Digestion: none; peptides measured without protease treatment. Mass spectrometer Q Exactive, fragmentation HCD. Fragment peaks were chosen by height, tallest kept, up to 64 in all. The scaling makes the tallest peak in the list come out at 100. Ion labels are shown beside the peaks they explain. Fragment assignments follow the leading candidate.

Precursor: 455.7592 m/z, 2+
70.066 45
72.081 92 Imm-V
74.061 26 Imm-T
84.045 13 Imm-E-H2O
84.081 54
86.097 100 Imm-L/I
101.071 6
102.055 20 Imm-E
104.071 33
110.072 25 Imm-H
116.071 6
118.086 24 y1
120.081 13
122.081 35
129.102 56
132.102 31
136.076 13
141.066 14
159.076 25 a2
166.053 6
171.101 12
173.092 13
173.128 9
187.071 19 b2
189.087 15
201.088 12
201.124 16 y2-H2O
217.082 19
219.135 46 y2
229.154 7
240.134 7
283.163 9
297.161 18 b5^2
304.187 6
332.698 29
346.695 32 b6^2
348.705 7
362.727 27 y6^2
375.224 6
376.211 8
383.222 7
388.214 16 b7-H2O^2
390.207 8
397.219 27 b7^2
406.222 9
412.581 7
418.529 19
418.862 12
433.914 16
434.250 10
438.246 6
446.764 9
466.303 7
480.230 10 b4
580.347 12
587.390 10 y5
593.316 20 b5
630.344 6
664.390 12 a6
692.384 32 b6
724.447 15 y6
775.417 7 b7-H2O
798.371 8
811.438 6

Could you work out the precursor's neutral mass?
It is 909.504 Da, since (m/z − 1.00728) × 2 gives that value.

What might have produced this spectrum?
GEHRLVTV
How sure: 99%
Other candidates: none in contention

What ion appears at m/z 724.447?
m/z: 724.447 | Ion: y6 | Description: the last 6 residues (HRLVTV), charge 1+

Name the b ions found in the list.
b2, b4, b5, b6 and b7.

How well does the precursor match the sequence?
Error +0.7 ppm vs. calculated m/z 455.7589.